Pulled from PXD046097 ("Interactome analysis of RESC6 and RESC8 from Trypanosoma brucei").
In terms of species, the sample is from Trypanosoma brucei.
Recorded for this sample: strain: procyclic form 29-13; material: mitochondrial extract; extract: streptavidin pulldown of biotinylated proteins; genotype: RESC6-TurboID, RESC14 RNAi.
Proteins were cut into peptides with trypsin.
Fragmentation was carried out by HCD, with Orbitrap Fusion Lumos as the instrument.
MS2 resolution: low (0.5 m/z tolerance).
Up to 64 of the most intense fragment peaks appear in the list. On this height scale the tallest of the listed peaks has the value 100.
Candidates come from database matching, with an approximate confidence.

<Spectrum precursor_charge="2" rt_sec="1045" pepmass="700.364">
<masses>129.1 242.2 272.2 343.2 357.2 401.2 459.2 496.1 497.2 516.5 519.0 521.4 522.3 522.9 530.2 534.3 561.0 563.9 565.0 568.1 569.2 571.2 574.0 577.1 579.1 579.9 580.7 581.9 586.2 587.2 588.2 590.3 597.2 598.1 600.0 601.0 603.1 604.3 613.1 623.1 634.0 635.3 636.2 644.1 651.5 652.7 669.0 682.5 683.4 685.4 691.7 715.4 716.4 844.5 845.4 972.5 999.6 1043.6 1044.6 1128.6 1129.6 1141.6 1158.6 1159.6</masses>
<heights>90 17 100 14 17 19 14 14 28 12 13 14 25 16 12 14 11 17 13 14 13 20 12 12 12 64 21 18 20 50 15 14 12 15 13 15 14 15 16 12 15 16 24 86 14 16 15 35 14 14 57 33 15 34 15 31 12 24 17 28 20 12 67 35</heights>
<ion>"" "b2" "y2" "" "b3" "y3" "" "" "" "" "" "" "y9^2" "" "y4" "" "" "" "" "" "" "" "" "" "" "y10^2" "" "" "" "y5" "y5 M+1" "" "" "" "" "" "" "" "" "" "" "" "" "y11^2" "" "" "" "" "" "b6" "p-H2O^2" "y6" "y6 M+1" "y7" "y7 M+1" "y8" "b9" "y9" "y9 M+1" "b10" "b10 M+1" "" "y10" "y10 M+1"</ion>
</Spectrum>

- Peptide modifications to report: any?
  No, none.

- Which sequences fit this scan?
  IKDAQEKGEEPR
Reliability: 99%